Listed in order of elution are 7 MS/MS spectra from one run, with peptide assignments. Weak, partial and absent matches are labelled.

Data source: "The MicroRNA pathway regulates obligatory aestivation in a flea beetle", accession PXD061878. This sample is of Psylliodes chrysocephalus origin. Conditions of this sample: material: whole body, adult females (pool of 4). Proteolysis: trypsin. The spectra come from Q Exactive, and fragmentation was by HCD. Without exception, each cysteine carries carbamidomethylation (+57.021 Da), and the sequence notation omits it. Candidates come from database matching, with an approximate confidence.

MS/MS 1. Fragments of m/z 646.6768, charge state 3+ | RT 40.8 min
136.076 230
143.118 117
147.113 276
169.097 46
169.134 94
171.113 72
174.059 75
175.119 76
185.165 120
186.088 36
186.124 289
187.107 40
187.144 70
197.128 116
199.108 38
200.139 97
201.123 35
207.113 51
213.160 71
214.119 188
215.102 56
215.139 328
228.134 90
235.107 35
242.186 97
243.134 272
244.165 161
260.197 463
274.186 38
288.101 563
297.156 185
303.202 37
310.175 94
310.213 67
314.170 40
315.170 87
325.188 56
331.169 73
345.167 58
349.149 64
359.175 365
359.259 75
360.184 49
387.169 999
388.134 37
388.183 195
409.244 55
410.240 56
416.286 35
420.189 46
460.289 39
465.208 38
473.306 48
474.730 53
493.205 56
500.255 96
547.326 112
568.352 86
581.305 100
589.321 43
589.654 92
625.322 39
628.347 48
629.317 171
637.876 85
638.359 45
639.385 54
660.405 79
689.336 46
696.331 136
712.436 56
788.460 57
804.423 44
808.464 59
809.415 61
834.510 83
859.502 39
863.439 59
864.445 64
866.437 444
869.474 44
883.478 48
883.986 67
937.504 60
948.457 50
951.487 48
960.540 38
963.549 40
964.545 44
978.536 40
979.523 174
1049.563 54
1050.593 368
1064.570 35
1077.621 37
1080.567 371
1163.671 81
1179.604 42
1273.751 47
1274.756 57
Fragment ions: imm(Y) at 136.076; y1 at 175.119; a2 at 207.113; b2 at 235.107; b3 at 349.149; b4 at 420.189; y4 at 460.289; y5 at 547.326; y6 at 660.405; y7 at 788.460; y8 at 859.502; y9 at 960.540
Call: AYNAVGQATTTAQLSVVSR selected as M+1 - more likely than not, 80%

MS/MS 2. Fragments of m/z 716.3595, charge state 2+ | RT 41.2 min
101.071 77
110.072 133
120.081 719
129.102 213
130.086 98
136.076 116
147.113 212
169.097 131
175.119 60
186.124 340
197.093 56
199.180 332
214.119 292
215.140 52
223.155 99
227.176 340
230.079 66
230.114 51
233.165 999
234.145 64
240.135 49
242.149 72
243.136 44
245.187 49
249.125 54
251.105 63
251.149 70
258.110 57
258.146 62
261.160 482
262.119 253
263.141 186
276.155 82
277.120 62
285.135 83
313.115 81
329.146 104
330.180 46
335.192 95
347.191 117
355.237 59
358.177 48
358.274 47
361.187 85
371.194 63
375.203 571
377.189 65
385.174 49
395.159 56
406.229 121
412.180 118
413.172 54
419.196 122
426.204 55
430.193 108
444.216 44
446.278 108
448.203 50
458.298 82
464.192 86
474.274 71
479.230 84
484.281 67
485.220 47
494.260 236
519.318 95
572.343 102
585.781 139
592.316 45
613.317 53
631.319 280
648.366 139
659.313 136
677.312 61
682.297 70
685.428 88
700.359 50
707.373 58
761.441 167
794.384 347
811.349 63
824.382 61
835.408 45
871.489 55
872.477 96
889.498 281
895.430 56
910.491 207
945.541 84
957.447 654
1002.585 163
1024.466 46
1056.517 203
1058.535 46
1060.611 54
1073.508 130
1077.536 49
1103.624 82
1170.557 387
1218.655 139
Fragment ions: imm(H) at 110.072; imm(F) at 120.081; y1-H2O at 129.102; y1-NH3 at 130.086; imm(Y) at 136.076; y1 at 147.113; int. NV-CO at 186.124; int. NV at 214.119; a2 at 233.165; y2-H2O at 258.146; b2 at 261.160; int. FN at 262.119; int. VY at 263.141; y2 at 276.155; int. HF at 285.135; y3 at 347.191; b3-NH3 at 358.177; int. FNV at 361.187; b3 at 375.203; int. VYY at 426.204; a4 at 446.278; int. YYH at 464.192; b4 at 474.274; y7++ at 479.230; y4 at 494.260; y9++ at 585.781; y5 at 631.319; y10++ at 659.313; y6 at 794.384; y7 at 957.447; y8 at 1056.517; y9 at 1170.557
Call: LFNVYYHFAEK selected as M+1 - almost certain, 99%
Taxon: Psylliodes chrysocephalus

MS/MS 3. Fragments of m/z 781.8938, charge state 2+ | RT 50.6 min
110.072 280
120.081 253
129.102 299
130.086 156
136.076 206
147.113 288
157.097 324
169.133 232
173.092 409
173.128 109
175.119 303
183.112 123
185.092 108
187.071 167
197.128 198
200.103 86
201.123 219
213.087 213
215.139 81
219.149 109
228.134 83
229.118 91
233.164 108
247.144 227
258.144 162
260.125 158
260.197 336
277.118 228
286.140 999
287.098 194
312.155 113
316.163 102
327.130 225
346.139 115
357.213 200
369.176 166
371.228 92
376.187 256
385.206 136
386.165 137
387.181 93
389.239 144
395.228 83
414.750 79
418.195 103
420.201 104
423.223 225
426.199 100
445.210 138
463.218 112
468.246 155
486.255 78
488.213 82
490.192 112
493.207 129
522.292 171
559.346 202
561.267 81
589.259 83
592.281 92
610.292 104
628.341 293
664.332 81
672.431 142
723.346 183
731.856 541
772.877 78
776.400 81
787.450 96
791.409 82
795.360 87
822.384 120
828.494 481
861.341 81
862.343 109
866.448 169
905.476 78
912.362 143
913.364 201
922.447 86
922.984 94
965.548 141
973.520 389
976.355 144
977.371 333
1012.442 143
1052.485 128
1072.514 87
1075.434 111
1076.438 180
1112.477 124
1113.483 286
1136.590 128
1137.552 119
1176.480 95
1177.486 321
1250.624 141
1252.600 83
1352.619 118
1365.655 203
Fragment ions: y1-H2O at 129.102; y1-NH3 at 130.086; imm(Y) at 136.076; y1 at 147.113; a2 at 169.133; b2 at 197.128; y2 at 260.197; int. DIG at 286.140; b3 at 312.155; int. PDN at 327.130; y3-H2O at 371.228; y3 at 389.239; b4 at 426.199; int. PDNY at 490.192; y5 at 559.346; a5 at 561.267; b5 at 589.259; y6 at 672.431; y13-NH3++ at 723.346; y13++ at 731.856; p-NH3++ at 772.877; y7 at 787.450; y9 at 973.520; y10 at 1136.590; y11 at 1250.624; y12 at 1365.655
Call: VPDNYGEDIGIELK selected as M+1 - almost certain, 99%
Taxon: Psylliodes chrysocephalus

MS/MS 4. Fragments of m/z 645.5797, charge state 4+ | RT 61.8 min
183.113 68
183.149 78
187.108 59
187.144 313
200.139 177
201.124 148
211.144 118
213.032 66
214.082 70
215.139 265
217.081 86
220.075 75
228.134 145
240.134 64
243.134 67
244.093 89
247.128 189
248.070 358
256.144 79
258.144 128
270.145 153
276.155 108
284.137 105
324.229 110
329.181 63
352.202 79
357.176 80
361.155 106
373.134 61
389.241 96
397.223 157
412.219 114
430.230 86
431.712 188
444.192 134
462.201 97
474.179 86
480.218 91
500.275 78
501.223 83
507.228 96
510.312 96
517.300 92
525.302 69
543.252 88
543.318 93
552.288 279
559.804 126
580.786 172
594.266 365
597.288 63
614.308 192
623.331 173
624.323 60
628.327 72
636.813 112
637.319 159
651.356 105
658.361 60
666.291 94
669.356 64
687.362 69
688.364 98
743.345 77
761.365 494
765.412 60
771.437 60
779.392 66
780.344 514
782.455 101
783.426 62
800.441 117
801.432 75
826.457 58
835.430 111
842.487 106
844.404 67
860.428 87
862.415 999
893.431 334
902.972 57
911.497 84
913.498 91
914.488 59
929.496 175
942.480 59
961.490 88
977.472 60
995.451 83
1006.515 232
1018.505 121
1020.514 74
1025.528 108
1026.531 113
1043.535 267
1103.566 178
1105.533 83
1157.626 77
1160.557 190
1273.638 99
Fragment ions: a2 at 220.075; b2 at 248.070; y2-H2O at 258.144; y2 at 276.155; int. AEVG at 357.176; b3 at 361.155; int. DEQ at 373.134; y3 at 389.241; y7++ at 431.712; b4-H2O at 444.192; b4 at 462.201; y4-NH3 at 500.275; y4 at 517.300; b5-H2O at 543.252; b11++ at 580.786; b6-H2O at 614.308; y5-H2O at 628.327; b12++ at 637.319; b7-H2O at 743.345; y6 at 761.365; y7-H2O at 844.404; b8 at 860.428; y7 at 862.415; y8 at 961.490; y9 at 1018.505; y10 at 1105.533; y22-NH3++ at 1157.626; b11 at 1160.557; b12 at 1273.638
Call: SCLTVAEVGKDILSSGVTDEQIEK selected as M+1 - almost certain, 99%
Taxon: Psylliodes chrysocephalus

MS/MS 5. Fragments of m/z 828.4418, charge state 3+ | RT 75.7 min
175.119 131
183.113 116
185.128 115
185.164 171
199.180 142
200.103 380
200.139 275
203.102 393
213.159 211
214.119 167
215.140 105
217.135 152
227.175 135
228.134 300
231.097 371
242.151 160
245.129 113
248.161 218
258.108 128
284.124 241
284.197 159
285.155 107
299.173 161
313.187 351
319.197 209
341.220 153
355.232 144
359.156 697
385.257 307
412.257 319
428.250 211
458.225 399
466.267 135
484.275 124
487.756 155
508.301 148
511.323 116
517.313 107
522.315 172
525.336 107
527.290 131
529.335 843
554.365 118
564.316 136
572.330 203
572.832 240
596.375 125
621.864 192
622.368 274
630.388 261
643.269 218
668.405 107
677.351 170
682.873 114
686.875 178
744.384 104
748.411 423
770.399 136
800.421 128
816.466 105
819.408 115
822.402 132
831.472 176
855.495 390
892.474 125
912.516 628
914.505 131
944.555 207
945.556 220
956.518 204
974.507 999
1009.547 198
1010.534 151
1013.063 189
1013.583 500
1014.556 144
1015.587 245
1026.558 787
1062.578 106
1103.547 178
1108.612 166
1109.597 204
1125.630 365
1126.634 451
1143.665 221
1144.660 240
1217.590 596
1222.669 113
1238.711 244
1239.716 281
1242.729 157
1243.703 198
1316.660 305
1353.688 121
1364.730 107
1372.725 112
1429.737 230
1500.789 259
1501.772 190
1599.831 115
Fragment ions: y1 at 175.119; a2 at 203.102; b2 at 231.097; int. ALV at 284.197; int. IQA at 313.187; int. QVI at 341.220; int. ALVA at 355.232; b3 at 359.156; y3 at 385.257; int. VIQA at 412.257; b4 at 458.225; y8++ at 487.756; y4 at 522.315; y6 at 748.411; b7 at 770.399; y14++ at 800.421; y17++ at 956.518; y8 at 974.507; y18++ at 1013.063; y9 at 1103.547; y20++ at 1126.634; y10 at 1217.590; y11 at 1316.660; y12 at 1429.737; y13 at 1500.789; y14 at 1599.831
Call: TEQVIQALVALVNEPEPEHPLR selected as M+1 - highly likely, 90%
Taxon: Psylliodes chrysocephalus

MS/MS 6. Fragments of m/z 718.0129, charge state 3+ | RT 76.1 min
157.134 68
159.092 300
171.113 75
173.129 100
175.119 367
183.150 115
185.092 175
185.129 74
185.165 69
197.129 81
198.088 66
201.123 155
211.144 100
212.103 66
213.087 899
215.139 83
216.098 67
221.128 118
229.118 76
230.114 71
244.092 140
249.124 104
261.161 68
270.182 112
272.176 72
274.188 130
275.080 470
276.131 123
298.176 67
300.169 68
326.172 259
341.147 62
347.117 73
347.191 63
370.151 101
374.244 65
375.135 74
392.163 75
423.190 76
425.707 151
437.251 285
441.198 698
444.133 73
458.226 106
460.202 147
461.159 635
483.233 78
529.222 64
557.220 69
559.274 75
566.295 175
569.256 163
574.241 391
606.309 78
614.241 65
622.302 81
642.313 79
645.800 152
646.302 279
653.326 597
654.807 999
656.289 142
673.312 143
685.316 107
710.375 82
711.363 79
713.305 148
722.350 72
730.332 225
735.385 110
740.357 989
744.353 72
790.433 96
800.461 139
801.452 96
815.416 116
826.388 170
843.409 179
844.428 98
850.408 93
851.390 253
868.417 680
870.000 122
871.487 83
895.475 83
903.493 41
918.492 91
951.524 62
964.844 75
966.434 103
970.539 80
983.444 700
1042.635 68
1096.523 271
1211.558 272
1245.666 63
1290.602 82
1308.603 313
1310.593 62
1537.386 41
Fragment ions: imm(W) at 159.092; int. GL at 171.113; y1 at 175.119; int. LP-CO at 183.150; int. PD-CO at 185.092; int. QS-H2O at 198.088; int. DL-CO at 201.123; int. LP at 211.144; int. PD at 213.087; int. QS at 216.098; int. DL at 229.118; int. DQ at 244.092; int. LVG at 270.182; int. WL-CO at 272.176; y2 at 274.188; b2 at 275.080; int. WL at 300.169; int. LPD at 326.172; int. CW at 347.117; y7-H2O++ at 425.707; y3 at 437.251; int. PDLD at 441.198; b3-NH3 at 444.133; int. CWL at 460.202; b3 at 461.159; b4-NH3 at 557.220; int. CWLV at 559.274; y4 at 566.295; int. PDLDQ at 569.256; b4 at 574.241; y11-H2O++ at 645.800; y11-H2O++ M+1 at 646.302; y5 at 653.326; y11++ at 654.807; b5-NH3 at 656.289; b5 at 673.312; b6-NH3 at 713.305; y6-H2O at 722.350; b6 at 730.332; y6 at 740.357; b7-NH3 at 826.388; b7 at 843.409; y7-H2O at 850.408; y7-NH3 at 851.390; y7 at 868.417; y8 at 983.444; y9 at 1096.523; y10 at 1211.558; y11-H2O at 1290.602; y11 at 1308.603
Call: NCWLVGLPDLDQSSEYVR selected as M+1 - almost certain, 99%
Taxon: Psylliodes chrysocephalus

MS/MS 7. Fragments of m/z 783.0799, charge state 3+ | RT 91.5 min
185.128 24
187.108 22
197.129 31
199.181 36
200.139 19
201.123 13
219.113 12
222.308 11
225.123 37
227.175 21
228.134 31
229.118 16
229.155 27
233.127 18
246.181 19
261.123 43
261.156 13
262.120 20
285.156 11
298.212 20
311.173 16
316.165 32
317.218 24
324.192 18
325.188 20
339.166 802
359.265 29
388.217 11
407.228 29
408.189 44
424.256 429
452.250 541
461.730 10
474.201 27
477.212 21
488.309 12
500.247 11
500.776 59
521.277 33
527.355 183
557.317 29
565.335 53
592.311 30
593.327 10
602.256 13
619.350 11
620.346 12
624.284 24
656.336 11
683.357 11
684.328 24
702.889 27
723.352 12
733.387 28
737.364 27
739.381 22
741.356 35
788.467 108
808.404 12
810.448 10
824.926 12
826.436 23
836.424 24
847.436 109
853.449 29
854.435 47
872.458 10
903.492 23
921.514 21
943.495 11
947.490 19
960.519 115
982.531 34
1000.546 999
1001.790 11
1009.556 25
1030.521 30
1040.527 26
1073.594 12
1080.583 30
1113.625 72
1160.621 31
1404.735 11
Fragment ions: b2 at 187.108; y2-NH3 at 229.155; y2 at 246.181; b3-H2O at 316.165; y3 at 359.265; y4 at 488.309; y5 at 619.350; b6-H2O at 723.352; y6 at 733.387; b6 at 741.356; b7-H2O at 836.424; y7 at 847.436; b7 at 854.435; y8-NH3 at 943.495; y8 at 960.519; y9 at 1073.594; y18++ at 1080.583; y10 at 1160.621; y12-NH3 at 1404.735
Call: VSFPYFIAFNSLLNNMELVK selected as M+1 - highly likely, 90%
Taxon: Psylliodes chrysocephalus